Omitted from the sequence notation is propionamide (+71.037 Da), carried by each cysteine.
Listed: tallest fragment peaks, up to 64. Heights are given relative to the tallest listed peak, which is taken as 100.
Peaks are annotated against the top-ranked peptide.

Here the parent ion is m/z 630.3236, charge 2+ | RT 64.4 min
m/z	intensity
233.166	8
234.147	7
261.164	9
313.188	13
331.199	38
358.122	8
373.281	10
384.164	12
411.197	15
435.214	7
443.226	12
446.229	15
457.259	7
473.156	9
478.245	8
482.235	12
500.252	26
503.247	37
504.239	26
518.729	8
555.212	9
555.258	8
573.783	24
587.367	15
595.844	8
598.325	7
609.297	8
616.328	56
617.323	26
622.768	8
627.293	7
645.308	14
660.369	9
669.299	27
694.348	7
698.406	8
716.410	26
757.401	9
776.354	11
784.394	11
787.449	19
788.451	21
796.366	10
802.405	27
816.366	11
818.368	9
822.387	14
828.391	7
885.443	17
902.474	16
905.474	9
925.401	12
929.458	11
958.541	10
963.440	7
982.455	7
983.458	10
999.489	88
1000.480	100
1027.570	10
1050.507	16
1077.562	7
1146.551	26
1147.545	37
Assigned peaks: y2 (234.147) | y3 (331.199) | y4 (446.229) | y5 (503.247) | y6 (616.328) | y7 (802.405) | y8 (885.443) | y8++ (443.226) | y9 (999.489) | y9++ (500.252) | y10 (1146.551) | y10++ (573.783) | b2 (261.164) | b6 (757.401) | b8 (929.458) | y3-H2O (313.188) | y6-H2O (598.325) | y7-H2O (784.394) | y9-NH3 (982.455) | b5-NH3 (627.293) | a2 (233.166) | int(NT(-h2o)W) (384.164) | y10 M+1 (1147.545)
Rank 1: IFNT(-h2o)WLGDPSK, 90%
Modified residues: dehydration on T4
Elemental formula: C60H86N14O16
Precursor mass error: -1.6 ppm
Share of listed intensity explained: 46%
Bonds covered: 9 of 10
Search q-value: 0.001
Neutral mass: 1258.633 Da

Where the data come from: Taxon: Homo sapiens. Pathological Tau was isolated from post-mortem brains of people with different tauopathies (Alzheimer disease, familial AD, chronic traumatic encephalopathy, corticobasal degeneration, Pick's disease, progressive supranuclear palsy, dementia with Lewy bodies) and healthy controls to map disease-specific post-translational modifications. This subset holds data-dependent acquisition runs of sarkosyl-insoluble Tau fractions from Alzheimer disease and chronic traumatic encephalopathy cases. Sample details: material: cerebral cortex; clinical group: chronic traumatic encephalopathy; extract: sarkosyl-insoluble fraction. Proteins were proteolysed with trypsin. Instrument used: timsTOF Pro.